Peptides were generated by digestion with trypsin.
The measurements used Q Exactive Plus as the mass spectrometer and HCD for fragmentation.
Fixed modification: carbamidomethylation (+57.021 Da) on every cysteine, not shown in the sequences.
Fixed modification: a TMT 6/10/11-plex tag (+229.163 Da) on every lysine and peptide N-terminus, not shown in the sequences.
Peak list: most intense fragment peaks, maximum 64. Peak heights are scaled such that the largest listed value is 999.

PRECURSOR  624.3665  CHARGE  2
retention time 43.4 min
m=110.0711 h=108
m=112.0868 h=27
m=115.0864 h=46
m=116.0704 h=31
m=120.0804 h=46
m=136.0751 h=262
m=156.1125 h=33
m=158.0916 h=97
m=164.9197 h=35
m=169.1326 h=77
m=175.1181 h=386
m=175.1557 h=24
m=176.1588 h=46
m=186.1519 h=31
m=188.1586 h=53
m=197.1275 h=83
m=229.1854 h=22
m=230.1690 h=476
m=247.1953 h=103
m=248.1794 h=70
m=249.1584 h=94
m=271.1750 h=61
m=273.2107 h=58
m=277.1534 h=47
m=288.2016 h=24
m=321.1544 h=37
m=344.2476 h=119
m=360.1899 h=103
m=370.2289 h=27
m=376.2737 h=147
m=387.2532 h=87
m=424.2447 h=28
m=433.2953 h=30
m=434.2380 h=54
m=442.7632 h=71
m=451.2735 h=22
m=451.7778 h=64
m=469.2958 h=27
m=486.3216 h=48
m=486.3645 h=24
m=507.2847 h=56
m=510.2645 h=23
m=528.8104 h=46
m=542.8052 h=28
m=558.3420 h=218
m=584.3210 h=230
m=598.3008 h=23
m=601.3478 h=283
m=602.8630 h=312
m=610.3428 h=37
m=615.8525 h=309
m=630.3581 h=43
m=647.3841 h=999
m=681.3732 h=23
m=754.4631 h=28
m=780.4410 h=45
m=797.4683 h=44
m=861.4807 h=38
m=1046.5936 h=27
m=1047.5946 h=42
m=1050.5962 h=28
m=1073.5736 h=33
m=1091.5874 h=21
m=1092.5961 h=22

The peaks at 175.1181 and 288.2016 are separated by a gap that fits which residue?
They sit 113.0835 apart, and that matches leucine or isoleucine (L/I) (residue mass 113.0841).

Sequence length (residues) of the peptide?
It contains 8 residues.

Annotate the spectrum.
112.0868 imm R-NH3, 136.0751 imm Y, 158.0916 y1-NH3, 169.1326 int PV-CO, 175.1181 y1, 197.1275 int PV, 230.1690 cleaved tag, 249.1584 int YI-CO, 271.1750 y2-NH3, 277.1534 int YI, 288.2016 y2, 360.1899 int PVY, 387.2532 b1, 434.2380 y3-NH3, 469.2958 b2-NH3, 486.3216 b2, 584.3210 b3-NH3, 601.3478 b3, 615.8525 precursor-NH3++, 630.3581 y5-NH3, 647.3841 y5, 681.3732 b4-NH3, 780.4410 b5-NH3, 797.4683 b5, 861.4807 y7

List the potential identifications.
1) R[+0.9840]VDPVYIR | 90%

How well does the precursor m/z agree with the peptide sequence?
The expected m/z is 624.3691, making the error -4.2 ppm.

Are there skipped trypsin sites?
Zero.

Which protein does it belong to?
Acetyl-CoA carboxylase 1 (Acaca, Q5SWU9), residues 2138 to 2145.

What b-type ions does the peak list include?
b1, b2, b3 and b5.